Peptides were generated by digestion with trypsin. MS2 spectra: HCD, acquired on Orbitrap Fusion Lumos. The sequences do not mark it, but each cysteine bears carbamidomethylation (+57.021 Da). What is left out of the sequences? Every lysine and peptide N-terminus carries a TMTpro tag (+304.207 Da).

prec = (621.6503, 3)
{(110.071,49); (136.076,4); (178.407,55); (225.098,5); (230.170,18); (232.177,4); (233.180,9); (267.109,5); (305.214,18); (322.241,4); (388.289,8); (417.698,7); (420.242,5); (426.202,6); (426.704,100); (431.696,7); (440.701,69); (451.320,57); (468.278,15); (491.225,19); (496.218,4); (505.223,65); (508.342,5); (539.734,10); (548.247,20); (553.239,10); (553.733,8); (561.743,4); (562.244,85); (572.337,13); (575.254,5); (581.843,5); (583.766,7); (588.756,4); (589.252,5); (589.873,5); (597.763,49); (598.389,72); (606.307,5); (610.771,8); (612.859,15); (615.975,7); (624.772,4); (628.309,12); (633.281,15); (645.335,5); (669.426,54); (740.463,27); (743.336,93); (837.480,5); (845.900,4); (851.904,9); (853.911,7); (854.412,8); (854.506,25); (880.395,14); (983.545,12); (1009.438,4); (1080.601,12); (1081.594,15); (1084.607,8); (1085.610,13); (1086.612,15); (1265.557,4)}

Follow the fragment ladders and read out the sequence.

Charge 3+ and m/z 621.6503 put the neutral mass of the precursor at 1861.929 Da.

Starting from water plus a proton (19.018), the y series reads from the C-terminus:
y1 451.320: +432.302 = K(+304.21)
y2 598.389: +147.069 = F
y3 669.426: +71.037 = A
y4 740.463: +71.037 = A
y5 854.506: +114.043 = N
y6 983.545: +129.039 = E
What remains between the final y ion and the whole peptide (MH+)? 879.39 = an open gap

b ladder (N-terminus first), start = proton (1.007):
b1 468.278: +467.271 = Y with the terminal +304.21
b2 628.309: +160.031 = C(+57.02)
b3 743.336: +115.027 = D
b4 880.395: +137.059 = H
b5 1009.438: +129.043 = E
b? 1265.557: +256.119 = maybe Q + Q
From the final b ion to the full peptide (MH+, water subtracted): 579.37 = a gap that fits F + K(+304.21) (order open)

Peptide: YCDHENAAFK | calculated mass: 1861.928 Da.

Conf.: near certain
Assignments: y1 451.320, y2 598.389, y3 669.426, y4 740.463, y5 854.506, y6 983.545, b1 468.278, b2 628.309, b3 743.336, b4 880.395, b4(2+) 440.701, b5 1009.438, b5(2+) 505.223, b6(2+) 562.244, b7(2+) 597.763, b8 1265.557, b8(2+) 633.281, y5-NH3 837.480, b4-H2O(2+) 431.696, b5-H2O(2+) 496.218, b6-H2O(2+) 553.239, b6-NH3(2+) 553.733, b7-H2O(2+) 588.756, b7-NH3(2+) 589.252, b8-NH3(2+) 624.772, p-NH3(3+) 615.975, HE internal 267.109, Imm-H 110.071, Imm-Y 136.076, whole tag 305.214